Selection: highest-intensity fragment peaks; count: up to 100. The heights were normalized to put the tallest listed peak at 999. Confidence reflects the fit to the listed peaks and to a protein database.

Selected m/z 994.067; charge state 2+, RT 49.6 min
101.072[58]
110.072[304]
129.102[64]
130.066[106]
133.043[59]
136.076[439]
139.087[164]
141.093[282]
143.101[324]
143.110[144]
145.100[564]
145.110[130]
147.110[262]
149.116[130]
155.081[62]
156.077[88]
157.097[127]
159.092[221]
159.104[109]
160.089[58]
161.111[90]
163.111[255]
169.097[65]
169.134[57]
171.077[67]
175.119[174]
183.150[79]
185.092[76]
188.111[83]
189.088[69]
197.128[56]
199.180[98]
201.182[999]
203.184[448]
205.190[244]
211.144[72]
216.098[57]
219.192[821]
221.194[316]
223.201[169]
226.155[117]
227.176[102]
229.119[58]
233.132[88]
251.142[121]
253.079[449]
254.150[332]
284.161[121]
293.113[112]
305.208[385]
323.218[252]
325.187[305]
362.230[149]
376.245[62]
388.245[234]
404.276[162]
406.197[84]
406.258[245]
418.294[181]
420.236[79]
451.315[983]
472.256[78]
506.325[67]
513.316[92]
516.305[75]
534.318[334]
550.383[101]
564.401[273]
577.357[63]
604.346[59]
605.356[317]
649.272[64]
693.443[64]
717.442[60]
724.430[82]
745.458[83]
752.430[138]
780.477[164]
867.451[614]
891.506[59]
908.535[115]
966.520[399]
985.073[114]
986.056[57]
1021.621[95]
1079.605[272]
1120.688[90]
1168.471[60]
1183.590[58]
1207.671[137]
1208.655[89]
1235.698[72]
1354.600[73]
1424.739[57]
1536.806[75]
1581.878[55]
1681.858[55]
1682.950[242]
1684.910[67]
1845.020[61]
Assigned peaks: [(101.072, "imm. Q"), (406.258, "b1"), (451.315, "y1"), (506.325, "a2"), (516.305, "b2-H2O"), (534.318, "b2"), (564.401, "y2"), (577.357, "a3"), (605.356, "b3"), (693.443, "y3"), (724.430, "a4"), (752.430, "b4"), (780.477, "y4"), (867.451, "b5"), (891.506, "y5-NH3"), (908.535, "y5"), (966.520, "b6"), (985.073, "precursor-H2O++"), (1021.621, "y6"), (1079.605, "b7"), (1120.688, "y7"), (1207.671, "b8"), (1536.806, "b11"), (1581.878, "y11")]
Candidate peptides: {"[+304.2054]-TQAFDVIQSELK[+304.2054]": "99%"}
Mods: an iTRAQ 8-plex tag on the N-terminus and an iTRAQ 8-plex tag on K12; Calculated mass: 1986.1247 Da; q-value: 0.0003; Source protein: Putative CD81 protein (C7M84_009155, A0A423T7P8); Organism: Penaeus vannamei; Order not fixed by the main ion series: none

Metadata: The material is from Penaeus vannamei. Conditions of this sample: material: hepatopancreas; treatment: white spot syndrome virus infection; time: 12 h post infection. The sample was digested using trypsin. The spectra were recorded on Q Exactive HF.